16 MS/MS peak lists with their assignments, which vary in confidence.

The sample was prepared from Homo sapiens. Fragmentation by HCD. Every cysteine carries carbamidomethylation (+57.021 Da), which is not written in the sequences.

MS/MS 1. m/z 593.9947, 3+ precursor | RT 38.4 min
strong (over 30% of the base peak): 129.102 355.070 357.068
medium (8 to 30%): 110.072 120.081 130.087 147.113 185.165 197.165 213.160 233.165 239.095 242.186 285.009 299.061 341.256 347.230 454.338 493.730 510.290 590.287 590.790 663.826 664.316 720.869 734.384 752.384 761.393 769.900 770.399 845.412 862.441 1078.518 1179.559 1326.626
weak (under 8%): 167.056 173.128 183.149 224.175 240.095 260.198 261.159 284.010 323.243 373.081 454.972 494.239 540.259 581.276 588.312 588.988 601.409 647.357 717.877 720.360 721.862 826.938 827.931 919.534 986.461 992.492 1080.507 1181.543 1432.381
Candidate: KLVLFTSEQSHYSIK 99%
Error: +3.1 ppm | Bond coverage: 12 of 14 | Observed mass: 1778.962 Da
Matched peaks:
Imm-H: 110.072
Imm-F: 120.081
y(1)-H2O+: 129.102
y(1)-NH3+: 130.087
y(1)+: 147.113
internal LV-CO: 185.165
internal LV: 213.160
b(2)-H2O+: 224.175
internal LF-CO: 233.165
b(2)+: 242.186
y(2)+: 260.198
internal LF: 261.159
b(3)-H2O+: 323.243
b(3)+: 341.256
y(3)+: 347.230
b(4)+: 454.338
y(4)+: 510.290
y(10)-H2O++: 581.276
p-NH3+++: 588.312
y(10)++: 590.287
y(10)++ iso1: 590.790
b(5)+: 601.409
y(5)+: 647.357
y(11)++: 663.826
y(12)++: 720.360
y(6)+: 734.384
b(13)-NH3++: 752.384
y(13)-NH3++: 761.393
y(13)++: 769.900
y(7)-NH3+: 845.412
y(7)+: 862.441
y(9)+: 1078.518
y(10)+: 1179.559
y(11)+: 1326.626

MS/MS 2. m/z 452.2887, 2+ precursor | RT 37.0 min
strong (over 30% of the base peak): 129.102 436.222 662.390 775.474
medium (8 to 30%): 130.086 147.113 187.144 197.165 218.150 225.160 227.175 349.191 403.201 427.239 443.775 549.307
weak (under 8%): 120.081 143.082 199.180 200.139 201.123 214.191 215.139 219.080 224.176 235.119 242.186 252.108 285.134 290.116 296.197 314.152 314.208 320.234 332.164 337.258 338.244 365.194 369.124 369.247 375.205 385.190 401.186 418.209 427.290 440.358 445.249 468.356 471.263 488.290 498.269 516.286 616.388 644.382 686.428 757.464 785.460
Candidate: KILISMAK 99%
Error: +0.6 ppm | Bond coverage: 7 of 7 | Observed mass: 902.563 Da
Matched peaks:
y(1)-H2O+: 129.102
y(1)-NH3+: 130.086
y(1)+: 147.113
internal IL-CO: 199.180
y(2)-H2O+: 200.139
y(2)-NH3+: 201.123
a(2)+: 214.191
y(2)+: 218.150
internal SM: 219.080
b(2)-H2O+: 224.176
b(2)-NH3+: 225.160
internal IL: 227.175
b(2)+: 242.186
internal SMA: 290.116
internal LIS-H2O: 296.197
internal LIS: 314.208
y(3)-NH3+: 332.164
b(3)-H2O+: 337.258
b(3)-NH3+: 338.244
y(3)+: 349.191
internal ISMA: 403.201
y(4)-H2O+: 418.209
internal ILIS: 427.290
y(4)+: 436.222
a(4)+: 440.358
p-NH3++: 443.775
internal LISM: 445.249
b(4)+: 468.356
y(5)+: 549.307
y(6)-H2O+: 644.382
y(6)+: 662.390
b(6)+: 686.428
b(7)+: 757.464
y(7)+: 775.474

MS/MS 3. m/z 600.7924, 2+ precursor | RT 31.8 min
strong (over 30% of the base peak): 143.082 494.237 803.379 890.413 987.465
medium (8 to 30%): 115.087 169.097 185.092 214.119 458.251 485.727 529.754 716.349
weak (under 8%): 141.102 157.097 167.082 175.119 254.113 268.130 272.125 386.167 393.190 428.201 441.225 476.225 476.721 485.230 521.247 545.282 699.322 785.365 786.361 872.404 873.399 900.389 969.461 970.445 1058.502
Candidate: AAAPSSNGSPWR 99%
Error: +1.6 ppm | Bond coverage: 8 of 11 | Observed mass: 1199.570 Da
Matched peaks:
a(2)+: 115.087
internal AP-CO: 141.102
b(2)+: 143.082
internal PS-CO: 157.097
internal PS-H2O: 167.082
internal AP: 169.097
y(1)+: 175.119
internal PS: 185.092
b(3)+: 214.119
internal PSS-H2O: 254.113
internal PSS: 272.125
internal PSSN: 386.167
y(7)-H2O++: 393.190
y(3)-NH3+: 441.225
y(3)+: 458.251
b(6)+: 485.230
y(9)-NH3++: 485.727
y(9)++: 494.237
y(10)-NH3++: 521.247
y(10)++: 529.754
y(4)+: 545.282
y(6)-NH3+: 699.322
y(6)+: 716.349
y(7)-H2O+: 785.365
y(7)+: 803.379
y(8)-H2O+: 872.404
y(8)+: 890.413
y(9)-H2O+: 969.461
y(9)-NH3+: 970.445
y(9)+: 987.465
y(10)+: 1058.502

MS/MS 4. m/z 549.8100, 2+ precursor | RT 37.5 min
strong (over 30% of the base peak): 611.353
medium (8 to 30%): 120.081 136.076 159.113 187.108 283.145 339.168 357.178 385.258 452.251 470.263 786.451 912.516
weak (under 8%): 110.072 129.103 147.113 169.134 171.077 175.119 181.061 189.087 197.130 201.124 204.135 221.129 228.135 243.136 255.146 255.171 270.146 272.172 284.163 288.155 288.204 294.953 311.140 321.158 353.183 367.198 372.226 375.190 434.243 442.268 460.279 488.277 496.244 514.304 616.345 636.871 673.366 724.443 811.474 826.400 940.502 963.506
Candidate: SVTSIPEIPR 99%
Error: -2.4 ppm | Bond coverage: 8 of 9 | Observed mass: 1097.605 Da
Matched peaks:
a(2)+: 159.113
internal TS-H2O: 171.077
y(1)+: 175.119
b(2)+: 187.108
internal TS: 189.087
internal VT: 201.124
internal EI: 243.136
y(2)-NH3+: 255.146
b(3)-H2O+: 270.146
y(2)+: 272.172
b(3)+: 288.155
b(4)-H2O+: 357.178
b(4)+: 375.190
y(3)+: 385.258
a(5)+: 460.279
b(5)-H2O+: 470.263
b(5)+: 488.277
y(4)+: 514.304
y(5)+: 611.353
y(6)+: 724.443
y(7)+: 811.474
y(8)+: 912.516

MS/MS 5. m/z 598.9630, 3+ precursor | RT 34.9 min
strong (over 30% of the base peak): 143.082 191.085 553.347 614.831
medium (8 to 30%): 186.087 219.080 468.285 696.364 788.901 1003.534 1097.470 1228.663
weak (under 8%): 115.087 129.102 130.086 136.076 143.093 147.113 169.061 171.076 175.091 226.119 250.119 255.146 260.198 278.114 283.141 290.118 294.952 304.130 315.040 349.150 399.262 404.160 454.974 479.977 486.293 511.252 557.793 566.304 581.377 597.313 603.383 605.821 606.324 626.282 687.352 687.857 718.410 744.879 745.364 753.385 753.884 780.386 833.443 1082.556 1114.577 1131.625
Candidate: SMANYPQGLDDKTNIK 99%
Error: +3.0 ppm | Bond coverage: 11 of 15 | Observed mass: 1793.867 Da
Matched peaks:
y(1)-H2O+: 129.102
y(1)-NH3+: 130.086
Imm-Y: 136.076
y(1)+: 147.113
internal AN: 186.087
a(2)+: 191.085
b(2)+: 219.080
internal PQ: 226.119
internal NY-CO: 250.119
y(2)+: 260.198
internal NY: 278.114
internal PQG: 283.141
b(3)+: 290.118
internal ANY: 349.150
b(4)+: 404.160
internal PQGLD: 511.252
y(10)-NH3++: 557.793
y(10)++: 566.304
y(5)+: 603.383
y(11)-H2O++: 605.821
y(11)-NH3++: 606.324
y(11)++: 614.831
internal PQGLDD: 626.282
y(12)-H2O++: 687.352
y(12)-H2O++ iso1: 687.857
y(12)++: 696.364
y(6)+: 718.410
y(13)++: 753.385
y(14)-NH3++: 780.386
y(14)++: 788.901
y(7)+: 833.443
y(9)+: 1003.534
y(10)-NH3+: 1114.577
y(11)+: 1228.663

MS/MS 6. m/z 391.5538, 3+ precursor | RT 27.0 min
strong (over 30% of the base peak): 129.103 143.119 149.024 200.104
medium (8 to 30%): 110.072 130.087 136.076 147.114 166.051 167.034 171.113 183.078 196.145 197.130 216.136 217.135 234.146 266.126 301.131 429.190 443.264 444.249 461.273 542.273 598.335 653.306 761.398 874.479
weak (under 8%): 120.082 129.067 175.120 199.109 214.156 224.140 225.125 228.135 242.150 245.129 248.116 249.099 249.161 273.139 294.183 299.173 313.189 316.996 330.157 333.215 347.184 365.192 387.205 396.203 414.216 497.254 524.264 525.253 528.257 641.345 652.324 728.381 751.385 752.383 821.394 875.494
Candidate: VAQLYHQVSK 99%
Error: +3.9 ppm | Bond coverage: 8 of 9 | Observed mass: 1171.640 Da
Matched peaks:
Imm-H: 110.072
y(1)-H2O+: 129.103
y(1)-NH3+: 130.087
Imm-Y: 136.076
a(2)+: 143.119
y(1)+: 147.114
b(2)+: 171.113
y(2)-H2O+: 216.136
y(2)+: 234.146
b(3)+: 299.173
internal AQL: 313.189
y(3)+: 333.215
internal HQV: 365.192
internal LYH: 414.216
internal YHQ: 429.190
y(4)-H2O+: 443.264
y(4)-NH3+: 444.249
y(4)+: 461.273
internal YHQV: 528.257
internal QLYH: 542.273
y(5)+: 598.335
y(6)+: 761.398
y(7)+: 874.479

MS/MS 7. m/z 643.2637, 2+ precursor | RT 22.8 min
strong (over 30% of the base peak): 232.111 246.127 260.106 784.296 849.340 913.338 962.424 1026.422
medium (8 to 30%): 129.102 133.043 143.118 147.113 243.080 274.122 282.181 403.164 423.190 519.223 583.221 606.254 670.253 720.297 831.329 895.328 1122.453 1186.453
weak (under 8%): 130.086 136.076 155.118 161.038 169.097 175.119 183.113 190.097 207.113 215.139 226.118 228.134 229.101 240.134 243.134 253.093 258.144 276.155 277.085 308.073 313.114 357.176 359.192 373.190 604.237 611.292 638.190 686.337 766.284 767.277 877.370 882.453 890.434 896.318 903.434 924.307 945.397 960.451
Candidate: VCIENSCM[Oxidation]EK 99%
Error: -1.6 ppm | Bond coverage: 9 of 9 | Observed mass: 1284.513 Da
Matched peaks:
y(1)-H2O+: 129.102
y(1)-NH3+: 130.086
Imm-C(cam): 133.043
y(1)+: 147.113
internal IE-CO: 215.139
a(2)+: 232.111
internal IE: 243.134
internal CI-CO: 246.127
y(2)-H2O+: 258.144
b(2)+: 260.106
internal CI: 274.122
y(2)+: 276.155
internal M[Oxidation]E: 277.085
internal CM[Oxidation]: 308.073
internal IEN: 357.176
y(3)-CH4SO+: 359.192
b(3)+: 373.190
internal CIE: 403.164
y(3)+: 423.190
y(4)-CH4SO+: 519.223
y(4)+: 583.221
y(5)-CH4SO+: 606.254
y(5)+: 670.253
y(6)-CH4SO+: 720.297
y(6)-H2O+: 766.284
y(6)+: 784.296
y(7)-CH4SO+: 849.340
y(7)-H2O+: 895.328
y(7)-NH3+: 896.318
y(7)+: 913.338
y(8)-CH4SO+: 962.424
y(8)+: 1026.422
y(9)-CH4SO+: 1122.453
y(9)+: 1186.453

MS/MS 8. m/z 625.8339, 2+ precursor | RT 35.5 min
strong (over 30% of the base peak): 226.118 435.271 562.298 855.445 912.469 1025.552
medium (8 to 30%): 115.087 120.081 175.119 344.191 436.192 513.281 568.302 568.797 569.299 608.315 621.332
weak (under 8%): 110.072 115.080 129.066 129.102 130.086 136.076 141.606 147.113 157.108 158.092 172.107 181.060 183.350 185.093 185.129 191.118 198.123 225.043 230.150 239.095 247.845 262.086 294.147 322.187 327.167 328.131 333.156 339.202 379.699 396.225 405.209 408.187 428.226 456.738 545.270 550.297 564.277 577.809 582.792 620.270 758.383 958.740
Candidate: PQLGPHADLFR 99%
Error: -2.8 ppm | Bond coverage: 9 of 10 | Observed mass: 1249.653 Da
Matched peaks:
Imm-H: 110.072
Imm-F: 120.081
y(1)-H2O+: 157.108
y(1)-NH3+: 158.092
y(1)+: 175.119
a(2)+: 198.123
b(2)+: 226.118
y(2)+: 322.187
b(3)+: 339.202
y(6)++: 379.699
b(4)+: 396.225
y(7)++: 428.226
y(3)+: 435.271
y(8)++: 456.738
y(9)++: 513.281
y(4)+: 550.297
y(10)-H2O++: 568.302
y(10)-NH3++: 568.797
y(10)-NH3++ iso1: 569.299
y(5)+: 621.332
y(7)+: 855.445
y(8)+: 912.469
y(9)+: 1025.552

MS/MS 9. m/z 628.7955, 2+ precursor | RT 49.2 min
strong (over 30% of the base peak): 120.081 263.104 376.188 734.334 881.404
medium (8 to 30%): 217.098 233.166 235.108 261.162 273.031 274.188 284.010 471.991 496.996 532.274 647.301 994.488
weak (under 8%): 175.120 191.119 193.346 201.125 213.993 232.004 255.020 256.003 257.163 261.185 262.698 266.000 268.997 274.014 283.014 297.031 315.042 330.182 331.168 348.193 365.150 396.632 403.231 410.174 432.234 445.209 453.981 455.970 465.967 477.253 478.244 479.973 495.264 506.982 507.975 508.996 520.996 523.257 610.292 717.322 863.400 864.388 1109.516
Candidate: FDIFSDEEVR 99%
Error: +3.5 ppm | Bond coverage: 9 of 9 | Observed mass: 1255.576 Da
Matched peaks:
Imm-F: 120.081
y(1)+: 175.120
internal IF-CO: 233.166
a(2)+: 235.108
y(2)-NH3+: 257.163
internal IF: 261.162
b(2)+: 263.104
y(2)+: 274.188
a(3)+: 348.193
b(3)+: 376.188
y(3)+: 403.231
a(4)+: 495.264
b(4)+: 523.257
y(4)+: 532.274
b(5)+: 610.292
y(5)+: 647.301
y(6)+: 734.334
y(7)-H2O+: 863.400
y(7)+: 881.404
y(8)+: 994.488
y(9)+: 1109.516

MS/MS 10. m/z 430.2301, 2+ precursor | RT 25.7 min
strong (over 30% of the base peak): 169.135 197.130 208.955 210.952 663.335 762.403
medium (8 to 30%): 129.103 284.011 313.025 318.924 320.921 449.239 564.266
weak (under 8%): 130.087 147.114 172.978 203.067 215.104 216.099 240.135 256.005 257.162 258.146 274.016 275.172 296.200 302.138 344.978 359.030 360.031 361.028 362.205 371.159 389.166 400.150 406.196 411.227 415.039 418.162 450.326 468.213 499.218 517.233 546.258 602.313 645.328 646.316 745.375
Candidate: PVVDSSQK 99%
Error: +1.1 ppm | Bond coverage: 7 of 7 | Observed mass: 858.446 Da
Matched peaks:
y(1)-H2O+: 129.103
y(1)-NH3+: 130.087
y(1)+: 147.114
a(2)+: 169.135
b(2)+: 197.130
internal DS: 203.067
internal VD: 215.104
internal SQ: 216.099
y(2)-H2O+: 257.162
y(2)-NH3+: 258.146
y(2)+: 275.172
b(3)+: 296.200
internal VDS: 302.138
y(3)+: 362.205
internal VDSS: 389.166
b(4)+: 411.227
internal DSSQ: 418.162
y(4)+: 449.239
y(5)-H2O+: 546.258
y(5)+: 564.266
y(6)-H2O+: 645.328
y(6)+: 663.335
y(7)-NH3+: 745.375
y(7)+: 762.403

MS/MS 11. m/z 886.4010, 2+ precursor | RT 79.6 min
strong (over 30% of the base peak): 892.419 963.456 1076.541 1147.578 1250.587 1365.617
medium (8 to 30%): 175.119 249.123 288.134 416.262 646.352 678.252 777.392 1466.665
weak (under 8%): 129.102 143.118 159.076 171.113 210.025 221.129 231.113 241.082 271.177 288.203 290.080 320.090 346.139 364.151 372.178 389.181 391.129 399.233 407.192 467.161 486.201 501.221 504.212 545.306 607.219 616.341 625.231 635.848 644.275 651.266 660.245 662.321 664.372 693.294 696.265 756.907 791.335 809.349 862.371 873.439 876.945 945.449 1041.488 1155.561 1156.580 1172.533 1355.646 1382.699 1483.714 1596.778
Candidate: TFTDCALAN[Deamidated]MTEQIR 75%; or TFDTCALAN[Deamidated]MTEQIR 25%
The order of two neighbouring residues is in doubt.
Observed mass: 1770.787 Da
Matched peaks, taking the likeliest candidate:
y(1)+: 175.119
a(2)+: 221.129
b(2)-H2O+: 231.113
b(2)+: 249.123
y(2)-NH3+: 271.177
y(2)+: 288.203
internal FTD-H2O: 346.139
internal FTD: 364.151
y(3)-NH3+: 399.233
y(3)+: 416.262
y(4)+: 545.306
b(5)-H2O+: 607.219
b(5)+: 625.231
y(5)+: 646.352
b(6)-H2O+: 678.252
b(6)+: 696.265
y(6)+: 777.392
b(7)-H2O+: 791.335
b(7)+: 809.349
b(8)-H2O+: 862.371
y(7)+: 892.419
y(8)-H2O+: 945.449
y(8)+: 963.456
y(9)+: 1076.541
y(10)+: 1147.578

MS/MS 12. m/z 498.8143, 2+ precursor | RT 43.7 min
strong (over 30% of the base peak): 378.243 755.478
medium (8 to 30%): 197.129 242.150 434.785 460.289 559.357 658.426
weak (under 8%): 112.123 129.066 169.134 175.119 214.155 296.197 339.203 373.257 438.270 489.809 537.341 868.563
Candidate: GALPVVSVVR 99%
Error: +1.3 ppm | Bond coverage: 7 of 9 | Observed mass: 995.614 Da
Matched peaks:
b(2)+: 129.066
internal PV-CO: 169.134
y(1)+: 175.119
internal PV: 197.129
a(3)+: 214.155
b(3)+: 242.150
internal PVV: 296.197
b(4)+: 339.203
y(3)+: 373.257
y(7)++: 378.243
y(8)++: 434.785
b(5)+: 438.270
y(4)+: 460.289
p-H2O++: 489.809
b(6)+: 537.341
y(5)+: 559.357
y(6)+: 658.426
y(7)+: 755.478
y(8)+: 868.563

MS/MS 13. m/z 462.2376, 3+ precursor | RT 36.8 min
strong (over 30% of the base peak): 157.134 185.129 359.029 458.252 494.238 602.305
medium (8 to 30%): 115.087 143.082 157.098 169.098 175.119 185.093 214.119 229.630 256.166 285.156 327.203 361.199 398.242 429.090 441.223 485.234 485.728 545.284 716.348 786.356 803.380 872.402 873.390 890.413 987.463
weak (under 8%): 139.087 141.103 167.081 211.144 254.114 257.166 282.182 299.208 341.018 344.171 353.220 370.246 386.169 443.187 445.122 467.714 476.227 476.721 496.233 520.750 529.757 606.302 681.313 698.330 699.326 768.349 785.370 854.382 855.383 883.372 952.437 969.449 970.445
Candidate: ALAAAPSSNGSPWR 99%
Error: +1.1 ppm | Bond coverage: 12 of 13 | Observed mass: 1383.691 Da
Matched peaks:
internal AA-CO: 115.087
internal AP-CO: 141.103
internal AA: 143.082
internal PS-CO: 157.098
a(2)+: 157.134
internal PS-H2O: 167.081
internal AP: 169.098
y(1)+: 175.119
internal PS: 185.093
b(2)+: 185.129
internal AAA: 214.119
y(3)++: 229.630
b(3)+: 256.166
a(4)+: 299.208
b(4)+: 327.203
y(2)-NH3+: 344.171
y(2)+: 361.199
a(5)+: 370.246
internal PSSN: 386.169
b(5)+: 398.242
y(3)-NH3+: 441.223
internal PSSNG: 443.187
y(3)+: 458.252
y(9)-H2O++: 485.234
y(9)-NH3++: 485.728
y(9)++: 494.238
y(10)-H2O++: 520.750
y(10)++: 529.757
y(4)+: 545.284
y(5)+: 602.305
y(6)-NH3+: 699.326
y(6)+: 716.348
y(7)-H2O+: 785.370
y(7)-NH3+: 786.356
y(7)+: 803.380
y(8)-H2O+: 872.402
y(8)-NH3+: 873.390
y(8)+: 890.413
y(9)-H2O+: 969.449
y(9)-NH3+: 970.445
y(9)+: 987.463

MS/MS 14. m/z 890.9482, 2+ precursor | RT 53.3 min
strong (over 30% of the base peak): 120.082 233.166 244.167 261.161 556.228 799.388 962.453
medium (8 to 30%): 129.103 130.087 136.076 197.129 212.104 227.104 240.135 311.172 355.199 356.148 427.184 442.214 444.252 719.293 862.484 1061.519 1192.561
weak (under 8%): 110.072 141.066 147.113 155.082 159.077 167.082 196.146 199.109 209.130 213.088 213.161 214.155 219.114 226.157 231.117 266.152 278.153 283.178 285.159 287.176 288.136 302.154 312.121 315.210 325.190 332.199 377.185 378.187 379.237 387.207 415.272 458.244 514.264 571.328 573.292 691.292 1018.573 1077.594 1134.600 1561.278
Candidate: FIVGTAMVYPEEAEPK 99%
Error: +3.7 ppm | Bond coverage: 9 of 15 | Observed mass: 1779.882 Da
Matched peaks:
Imm-F: 120.082
y(1)-H2O+: 129.103
y(1)-NH3+: 130.087
Imm-Y: 136.076
internal GT-H2O: 141.066
y(1)+: 147.113
internal GT: 159.077
internal PE-CO: 199.109
internal IV: 213.161
y(2)-H2O+: 226.157
internal PE: 227.104
internal MV: 231.117
a(2)+: 233.166
y(2)+: 244.167
b(2)+: 261.161
internal AMV: 302.154
y(3)-H2O+: 355.199
internal PEE: 356.148
internal PEEA: 427.184
y(4)+: 444.252
internal PEEAE: 556.228
b(6)-H2O+: 571.328
y(5)+: 573.292
y(7)+: 799.388
y(8)+: 962.453
y(9)+: 1061.519
y(10)+: 1192.561

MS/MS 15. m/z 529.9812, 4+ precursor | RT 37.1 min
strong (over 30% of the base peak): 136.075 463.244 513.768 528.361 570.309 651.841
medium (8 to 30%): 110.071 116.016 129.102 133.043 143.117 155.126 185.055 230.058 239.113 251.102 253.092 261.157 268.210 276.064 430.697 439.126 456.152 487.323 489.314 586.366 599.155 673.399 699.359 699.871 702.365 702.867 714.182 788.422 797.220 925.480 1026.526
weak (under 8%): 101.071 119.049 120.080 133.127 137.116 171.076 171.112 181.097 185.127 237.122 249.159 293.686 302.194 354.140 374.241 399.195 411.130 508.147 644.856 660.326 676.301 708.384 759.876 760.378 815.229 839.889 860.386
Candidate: CDYCDTYLTHDSPSVRK 99%
Error: -1.6 ppm | Bond coverage: 12 of 16 | Observed mass: 2115.896 Da
Matched peaks:
Imm-H: 110.071
y(1)-H2O+: 129.102
a(1)+: 133.043
Imm-Y: 136.075
internal TH: 239.113
internal HD: 253.092
b(2)+: 276.064
y(5)++: 293.686
internal THD: 354.140
a(3)+: 411.130
b(3)+: 439.126
y(8)++: 463.244
y(4)+: 489.314
y(9)++: 513.768
y(10)++: 570.309
y(5)+: 586.366
b(4)+: 599.155
y(11)++: 651.841
y(6)+: 673.399
y(12)++: 702.365
y(12)++ iso1: 702.867
b(5)+: 714.182
y(13)++: 759.876
y(13)++ iso1: 760.378
y(7)+: 788.422
b(6)-H2O+: 797.220
b(6)+: 815.229
y(14)++: 839.889
y(8)+: 925.480
y(9)+: 1026.526

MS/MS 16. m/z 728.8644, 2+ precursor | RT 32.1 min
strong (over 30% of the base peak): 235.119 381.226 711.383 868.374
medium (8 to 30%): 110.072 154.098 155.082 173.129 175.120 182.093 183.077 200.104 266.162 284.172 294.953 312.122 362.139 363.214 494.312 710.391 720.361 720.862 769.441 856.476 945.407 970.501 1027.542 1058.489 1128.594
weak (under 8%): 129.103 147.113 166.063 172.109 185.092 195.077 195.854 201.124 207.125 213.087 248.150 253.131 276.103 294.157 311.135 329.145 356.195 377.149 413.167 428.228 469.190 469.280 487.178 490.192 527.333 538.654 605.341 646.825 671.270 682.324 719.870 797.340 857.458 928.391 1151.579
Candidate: QAETGNSFQLPHK 99%
Error: +2.5 ppm | Bond coverage: 10 of 12 | Observed mass: 1455.714 Da
Matched peaks:
Imm-H: 110.072
y(1)-H2O+: 129.103
y(1)+: 147.113
a(2)+: 172.109
b(2)-H2O+: 182.093
b(2)-NH3+: 183.077
b(2)+: 200.104
internal PH-CO: 207.125
internal PH: 235.119
y(2)-H2O+: 266.162
y(2)+: 284.172
b(3)-H2O+: 311.135
b(3)-NH3+: 312.122
b(3)+: 329.145
y(3)-H2O+: 363.214
y(3)+: 381.226
b(4)-NH3+: 413.167
y(4)+: 494.312
y(5)-NH3+: 605.341
b(7)-NH3+: 671.270
p-H2O++: 719.870
p-NH3++: 720.361
y(6)+: 769.441
y(7)+: 856.476
b(9)-H2O+: 945.407
y(8)+: 970.501
y(9)+: 1027.542
b(10)-H2O+: 1058.489
y(10)+: 1128.594